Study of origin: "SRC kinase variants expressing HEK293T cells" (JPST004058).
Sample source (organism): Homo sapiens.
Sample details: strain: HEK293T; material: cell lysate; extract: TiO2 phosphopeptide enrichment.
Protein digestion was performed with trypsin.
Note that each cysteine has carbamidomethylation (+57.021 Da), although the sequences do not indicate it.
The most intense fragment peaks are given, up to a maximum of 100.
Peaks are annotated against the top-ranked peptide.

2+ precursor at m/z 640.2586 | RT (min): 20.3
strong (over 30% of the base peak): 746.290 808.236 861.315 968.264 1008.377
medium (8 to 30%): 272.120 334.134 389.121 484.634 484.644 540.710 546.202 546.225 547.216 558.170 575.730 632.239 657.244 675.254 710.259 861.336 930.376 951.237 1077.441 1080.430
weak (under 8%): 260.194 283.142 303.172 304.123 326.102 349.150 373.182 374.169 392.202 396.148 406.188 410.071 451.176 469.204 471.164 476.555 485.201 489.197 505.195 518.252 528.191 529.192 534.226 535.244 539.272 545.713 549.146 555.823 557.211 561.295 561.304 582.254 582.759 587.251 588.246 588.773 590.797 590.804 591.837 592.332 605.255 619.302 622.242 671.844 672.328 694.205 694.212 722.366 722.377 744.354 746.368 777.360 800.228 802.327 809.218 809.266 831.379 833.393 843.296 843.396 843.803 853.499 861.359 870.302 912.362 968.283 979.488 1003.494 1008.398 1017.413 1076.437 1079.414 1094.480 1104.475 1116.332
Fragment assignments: 303.172 is y(2)+; 546.202 is y(3)+; 675.254 is y(4)+; 746.290 is y(5)+; 861.315 is y(6)+; 1008.377 is y(7)+; 1079.414 is y(8)+; 575.730 is y(9)++; 272.120 is b(3)+; 534.226 is b(5)+; 605.255 is b(6)+; 528.191 is y(3)-H2O+; 657.244 is y(4)-H2O+; 843.296 is y(6)-H2O+; 587.251 is b(6)-H2O+
Possible sequences:
  EAAFDAEY(ph)QR [strong]
Monoisotopic mass: 1278.4918 Da
Bonds covered: 8 of 9
From protein: EP300-interacting inhibitor of differentiation 2 (EID2, Q8N6I1)
Protein positions: 189-198
Observed mass: 1278.503 Da
Residues the ladder does not order: Q9-R10